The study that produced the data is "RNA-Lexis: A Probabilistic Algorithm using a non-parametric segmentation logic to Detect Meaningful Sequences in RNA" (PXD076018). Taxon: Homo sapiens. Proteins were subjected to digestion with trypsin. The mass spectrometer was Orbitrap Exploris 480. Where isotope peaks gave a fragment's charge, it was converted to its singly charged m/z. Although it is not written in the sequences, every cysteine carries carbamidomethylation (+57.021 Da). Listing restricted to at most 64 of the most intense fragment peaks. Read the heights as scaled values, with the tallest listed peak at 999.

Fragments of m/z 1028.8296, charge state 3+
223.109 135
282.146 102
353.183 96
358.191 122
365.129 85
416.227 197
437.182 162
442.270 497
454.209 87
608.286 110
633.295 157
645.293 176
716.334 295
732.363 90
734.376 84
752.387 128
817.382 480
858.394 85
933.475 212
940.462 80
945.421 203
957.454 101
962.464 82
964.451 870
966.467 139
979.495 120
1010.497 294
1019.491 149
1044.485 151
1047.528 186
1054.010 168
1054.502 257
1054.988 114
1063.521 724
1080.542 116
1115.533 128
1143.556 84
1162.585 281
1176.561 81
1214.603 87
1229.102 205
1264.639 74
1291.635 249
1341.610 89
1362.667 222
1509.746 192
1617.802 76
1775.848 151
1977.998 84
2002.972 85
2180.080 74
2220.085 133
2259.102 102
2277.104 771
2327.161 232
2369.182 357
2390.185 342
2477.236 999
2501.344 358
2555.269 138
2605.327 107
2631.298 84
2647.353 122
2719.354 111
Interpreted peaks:
416.227,y4
645.293,y6
716.334,y7
817.382,y8
964.451,y9
1063.521,y10
1291.635,y12
1362.667,y13
1509.746,y14
1775.848,y16
1010.497,y18++
1054.010,y19++
2220.085,y20
2277.104,y21
2390.185,y22
2477.236,y23
437.182,b3
608.286,b4
1162.585,b10
2369.182,b20
2259.102,y21-H2O
2631.298,y24-NH3
1047.528,b9-H2O
1176.561,b20-NH3++
223.109,a2
358.191,internal WK[+43.0058]
Likeliest peptide: SYWK[+43.0058]SLGISPFHEFAEVVFTANDSGPR
Chance of being right: 0.90
Other contenders: none
Mods: carbamylation on K4
Molecular formula: C142H202N36O42
Monoisotopic mass: 3083.4777 Da
Matched intensity: 60%
Cleavages seen: 18 of 26
Measured neutral mass: 3083.467 Da
Order not fixed by the main ion series: S1-W3, H12-E13, E16-V17, N22-D23, S24-R27